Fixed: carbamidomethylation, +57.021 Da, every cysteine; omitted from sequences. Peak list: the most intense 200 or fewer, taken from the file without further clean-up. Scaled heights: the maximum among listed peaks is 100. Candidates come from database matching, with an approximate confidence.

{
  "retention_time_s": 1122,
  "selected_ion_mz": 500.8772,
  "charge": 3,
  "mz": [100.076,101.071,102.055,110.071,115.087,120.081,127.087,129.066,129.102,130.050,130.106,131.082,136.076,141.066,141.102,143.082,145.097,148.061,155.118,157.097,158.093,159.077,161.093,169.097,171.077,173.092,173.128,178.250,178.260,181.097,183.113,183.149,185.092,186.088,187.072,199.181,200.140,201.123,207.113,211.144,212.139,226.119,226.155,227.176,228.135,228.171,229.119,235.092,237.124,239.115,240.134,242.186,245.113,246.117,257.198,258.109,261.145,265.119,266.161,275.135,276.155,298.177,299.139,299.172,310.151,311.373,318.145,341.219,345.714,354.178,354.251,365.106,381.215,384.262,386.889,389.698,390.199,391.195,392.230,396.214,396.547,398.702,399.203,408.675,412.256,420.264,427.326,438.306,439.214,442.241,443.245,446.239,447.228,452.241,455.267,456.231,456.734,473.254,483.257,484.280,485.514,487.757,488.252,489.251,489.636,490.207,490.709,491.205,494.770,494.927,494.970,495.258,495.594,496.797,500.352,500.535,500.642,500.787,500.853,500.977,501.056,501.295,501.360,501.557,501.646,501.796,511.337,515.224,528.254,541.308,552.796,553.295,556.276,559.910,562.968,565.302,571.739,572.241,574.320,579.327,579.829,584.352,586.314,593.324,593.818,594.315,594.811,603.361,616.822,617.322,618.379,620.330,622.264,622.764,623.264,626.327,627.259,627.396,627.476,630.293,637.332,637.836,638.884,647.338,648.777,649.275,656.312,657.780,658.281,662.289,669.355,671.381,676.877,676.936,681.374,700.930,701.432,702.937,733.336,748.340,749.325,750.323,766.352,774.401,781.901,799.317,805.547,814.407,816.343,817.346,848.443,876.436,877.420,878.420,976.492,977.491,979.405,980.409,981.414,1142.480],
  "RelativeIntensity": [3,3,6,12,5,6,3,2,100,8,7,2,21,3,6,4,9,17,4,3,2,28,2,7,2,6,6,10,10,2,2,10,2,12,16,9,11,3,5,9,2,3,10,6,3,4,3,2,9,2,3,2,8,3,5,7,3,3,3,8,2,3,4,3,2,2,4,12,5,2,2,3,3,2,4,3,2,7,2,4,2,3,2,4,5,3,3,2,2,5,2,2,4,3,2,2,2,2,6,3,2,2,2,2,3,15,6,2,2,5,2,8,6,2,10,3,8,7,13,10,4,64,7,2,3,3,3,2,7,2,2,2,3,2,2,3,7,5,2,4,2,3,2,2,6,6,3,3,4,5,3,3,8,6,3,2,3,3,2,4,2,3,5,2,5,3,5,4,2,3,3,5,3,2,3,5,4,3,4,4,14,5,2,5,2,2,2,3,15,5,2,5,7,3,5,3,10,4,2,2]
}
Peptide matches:
- DAATYYCQHSRE	99%
Mods: only the fixed ones; Chemical formula: C62H89N19O23S; Error: -0.1 ppm; Explained intensity: 23%; Bonds covered: 9 of 11
Explained peaks:
101.07 → immonium Q
102.06 → immonium E
110.07 → immonium H
130.05 → y1-H2O
136.08 → immonium Y
148.06 → y1
159.08 → a2
187.07 → b2
258.11 → b3
391.20 → y3
408.68 → y6++
490.21 → y7++
490.71 → y7++ isotope
528.25 → y4
571.74 → y8++
572.24 → y8++ isotope
622.26 → y9++
622.76 → y9++ isotope
623.26 → y9++ 2nd isotope
648.78 → y10-H2O++
649.28 → y10-H2O++ isotope
656.31 → y5
657.78 → y10++
658.28 → y10++ isotope
799.32 → y6-NH3
816.34 → y6
817.35 → y6 isotope
979.41 → y7
980.41 → y7 isotope
981.41 → y7 2nd isotope
1142.48 → y8

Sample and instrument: The sample comes from Homo sapiens. Experimental condition: material: cell lysate affinity pull-down; extract: anti-HA pull-down. Digestion of the proteins employed Glu-C. The instrument in this experiment was Orbitrap Fusion Lumos; ions were fragmented by HCD.